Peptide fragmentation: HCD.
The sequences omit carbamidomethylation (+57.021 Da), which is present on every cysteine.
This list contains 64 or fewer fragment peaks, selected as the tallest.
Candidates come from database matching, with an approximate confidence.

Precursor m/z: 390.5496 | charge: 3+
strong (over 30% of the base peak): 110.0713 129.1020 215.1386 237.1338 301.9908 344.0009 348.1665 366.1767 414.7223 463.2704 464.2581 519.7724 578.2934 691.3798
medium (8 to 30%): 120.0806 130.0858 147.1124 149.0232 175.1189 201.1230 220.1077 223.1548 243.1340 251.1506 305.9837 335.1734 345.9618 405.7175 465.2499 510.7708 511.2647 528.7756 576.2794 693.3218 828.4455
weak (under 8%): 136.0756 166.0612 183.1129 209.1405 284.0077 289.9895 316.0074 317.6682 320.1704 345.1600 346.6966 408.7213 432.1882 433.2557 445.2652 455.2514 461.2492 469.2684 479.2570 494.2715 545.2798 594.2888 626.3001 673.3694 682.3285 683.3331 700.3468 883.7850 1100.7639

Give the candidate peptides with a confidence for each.
LEVHIDKGMK (0.99)

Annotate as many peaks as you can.
* 414.72 = y7(2+)
* 691.38 = y6
* 519.77 = y9-H2O(2+)
* 129.10 = y1-H2O
* 110.07 = imm. H
* 215.14 = a2
* 464.26 = y8(2+)
* 237.13 = internal-VH
* 578.29 = y5
* 366.18 = internal-EVH
* 463.27 = y4
* 348.17 = internal-EVH-H2O
* 147.11 = y1
* 130.09 = y1-NH3
* 528.78 = y9(2+)
* 405.72 = y7-H2O(2+)
* 335.17 = y3
* 828.45 = y7
* 243.13 = b2
* 251.15 = internal-HI
* 223.15 = internal-HI-CO
* 494.27 = internal-HIDK
* 209.14 = internal-VH-CO
* 673.37 = y6-H2O
* 432.19 = internal-DKGM
* 455.25 = y8-H2O(2+)
* 461.25 = b4-H2O
* 479.26 = b4

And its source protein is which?
DnaJ homolog subfamily A member 1 (DNAJA1, P31689), residues 208 to 217.

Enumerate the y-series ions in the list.
y1, y3, y4, y5, y6, y7, y8 and y9.

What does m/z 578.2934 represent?
m/z 578.2934 is identified as y5, representing the last 5 residues (DKGMK), charge 1+.

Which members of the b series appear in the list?
b2 and b4.